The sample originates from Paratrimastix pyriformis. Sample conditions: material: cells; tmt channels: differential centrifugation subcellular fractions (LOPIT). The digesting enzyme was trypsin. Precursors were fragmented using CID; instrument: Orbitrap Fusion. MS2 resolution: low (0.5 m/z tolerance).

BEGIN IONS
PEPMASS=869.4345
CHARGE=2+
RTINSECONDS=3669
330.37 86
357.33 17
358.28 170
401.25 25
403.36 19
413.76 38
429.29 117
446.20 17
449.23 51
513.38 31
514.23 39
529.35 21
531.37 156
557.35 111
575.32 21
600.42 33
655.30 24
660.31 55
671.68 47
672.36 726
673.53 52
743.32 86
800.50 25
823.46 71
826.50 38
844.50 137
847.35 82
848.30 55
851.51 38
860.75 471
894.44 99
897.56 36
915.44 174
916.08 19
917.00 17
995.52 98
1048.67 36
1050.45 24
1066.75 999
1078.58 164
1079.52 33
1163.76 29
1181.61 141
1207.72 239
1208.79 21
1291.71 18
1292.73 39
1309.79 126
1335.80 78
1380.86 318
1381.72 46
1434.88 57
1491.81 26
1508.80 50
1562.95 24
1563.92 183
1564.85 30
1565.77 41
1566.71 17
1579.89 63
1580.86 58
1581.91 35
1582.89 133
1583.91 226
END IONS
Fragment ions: y3 +VER 403.36, y4 +Q 531.37, y5 +E 660.31, y6 +Y 823.46, y7 +A 894.44, y8 +T 995.52, y9 +A 1066.75, y10 +D 1181.61, y11 +Q 1309.79, y12 +A 1380.86, b1 +(tmt)-Q 358.28, b2 +A 429.29, b3 +Q 557.35, b4 +D 672.36, b5 +A 743.32, b6 +T 844.50, b7 +A 915.44, b8 +Y 1078.58, b9 +E 1207.72, b10 +Q 1335.80, b11 +V 1434.88, b12 +E 1563.92, y4-H2O 513.38, y4-NH3 514.23, y9-H2O 1048.67, y11-H2O 1291.71, y11-NH3 1292.73, b6-H2O 826.50, b7-H2O 897.56, a1 330.37, a2 401.25, a3 529.35, parent-H2O++ 860.75, b4 iso1 673.53, b8 iso1 1079.52, b9 iso1 1208.79, y12 iso1 1381.72, b12 iso1 1564.85
ID: (tmt)-QAQDATAYEQVER
Reliability: firm, 99%
Formula: C70[13C]4H117N20[15N]O27; Calculated monoisotopic mass: 1736.8532 Da; Error: +0.7 ppm; Cleavages seen: 12 of 12; Species: Paratrimastix pyriformis